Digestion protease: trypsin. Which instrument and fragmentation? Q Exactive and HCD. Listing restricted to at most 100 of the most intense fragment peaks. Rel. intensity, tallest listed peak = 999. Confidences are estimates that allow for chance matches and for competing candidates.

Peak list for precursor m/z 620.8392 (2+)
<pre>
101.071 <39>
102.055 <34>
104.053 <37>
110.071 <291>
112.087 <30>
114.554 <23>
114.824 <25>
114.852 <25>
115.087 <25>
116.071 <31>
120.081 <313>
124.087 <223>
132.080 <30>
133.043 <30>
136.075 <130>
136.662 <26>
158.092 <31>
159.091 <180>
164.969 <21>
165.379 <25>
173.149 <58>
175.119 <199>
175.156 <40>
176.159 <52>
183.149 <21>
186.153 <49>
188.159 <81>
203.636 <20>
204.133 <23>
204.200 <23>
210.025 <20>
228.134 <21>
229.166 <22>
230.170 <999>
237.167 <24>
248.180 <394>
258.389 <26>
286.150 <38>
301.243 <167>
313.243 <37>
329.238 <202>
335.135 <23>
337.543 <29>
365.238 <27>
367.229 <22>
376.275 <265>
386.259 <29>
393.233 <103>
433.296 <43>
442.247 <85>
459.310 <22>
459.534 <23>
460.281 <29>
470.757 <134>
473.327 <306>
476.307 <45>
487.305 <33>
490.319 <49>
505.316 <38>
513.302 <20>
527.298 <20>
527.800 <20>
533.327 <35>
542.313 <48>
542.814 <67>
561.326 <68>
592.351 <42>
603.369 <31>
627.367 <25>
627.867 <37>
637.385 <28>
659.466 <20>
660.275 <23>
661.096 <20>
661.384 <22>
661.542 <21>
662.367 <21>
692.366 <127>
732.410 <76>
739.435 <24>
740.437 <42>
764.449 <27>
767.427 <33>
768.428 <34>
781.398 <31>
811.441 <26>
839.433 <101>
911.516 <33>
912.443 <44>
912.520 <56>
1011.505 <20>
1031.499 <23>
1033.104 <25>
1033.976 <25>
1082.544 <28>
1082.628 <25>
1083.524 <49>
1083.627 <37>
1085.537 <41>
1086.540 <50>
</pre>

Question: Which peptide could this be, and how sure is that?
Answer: (+229.16)-VMTMFVQR
Estimated probability: 0.98
Alternative assignments: -

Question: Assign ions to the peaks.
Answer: 230.170: tag ion, 120.081: imm. F, 329.238: b1, 175.119: y1, 301.243: a1, 692.366: b4, 839.433: b5, 561.326: b3, 912.443: y7, 101.071: imm. Q, 286.150: y2-NH3, 104.053: imm. M, 533.327: a3, 781.398: y6, 158.092: y1-NH3, 112.087: imm. R-NH3, 460.281: b2, 811.441: a5

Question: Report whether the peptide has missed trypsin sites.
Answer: Missed sites: 0.

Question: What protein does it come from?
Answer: X-ray repair cross-complementing protein 5 (Xrcc5, P27641), residues 37 to 44.

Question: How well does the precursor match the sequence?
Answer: The deviation from the calculated m/z of 620.8408 is -2.6 ppm.

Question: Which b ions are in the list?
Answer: b1, b2, b3, b4 and b5.